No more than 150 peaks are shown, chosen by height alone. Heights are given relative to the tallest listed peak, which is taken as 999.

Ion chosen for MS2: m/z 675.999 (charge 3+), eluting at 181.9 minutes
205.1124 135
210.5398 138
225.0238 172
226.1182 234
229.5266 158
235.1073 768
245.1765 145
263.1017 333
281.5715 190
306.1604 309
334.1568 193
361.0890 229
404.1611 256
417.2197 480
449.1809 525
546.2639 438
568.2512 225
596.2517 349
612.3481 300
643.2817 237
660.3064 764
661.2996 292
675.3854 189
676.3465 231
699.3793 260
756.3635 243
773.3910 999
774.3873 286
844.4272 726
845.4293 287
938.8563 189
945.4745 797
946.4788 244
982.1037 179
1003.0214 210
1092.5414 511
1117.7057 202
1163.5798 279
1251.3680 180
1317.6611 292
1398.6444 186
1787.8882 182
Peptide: DFWFIGPAFTALNEGGQR, probability 99%
Bond coverage: 12 of 17 | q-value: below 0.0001 | Protein match: Bacteriochlorophyll a protein (fmoA, Q46393) | Observed mass: 2024.975 Da | Stretches of unproven order: D1-F2, G6-P7, G15-R18
Annotated peaks: 417.22 y4+, 546.26 y5+, 660.31 y6+, 773.39 y7+, 844.43 y8+, 945.47 y9+, 1092.54 y10+, 1163.58 y11+, 1317.66 y13+, 263.10 b2+, 449.18 b3+, 596.25 b4+, 643.28 y6-NH3+, 756.36 y7-NH3+, 235.11 a2+, 568.25 a4+, 226.12 internal GPA, 306.16 internal FW-CO, 334.16 internal FW, 774.39 y7+ 13C, 845.43 y8+ 13C, 946.48 y9+ 13C

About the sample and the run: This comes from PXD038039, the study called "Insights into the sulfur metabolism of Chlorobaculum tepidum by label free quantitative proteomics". Source organism: Chlorobaculum tepidum TLS. Experimental condition: material: whole cell lysate; time: 40 hours post incubation. Digestion was done with trypsin. Precursor fragmentation: HCD.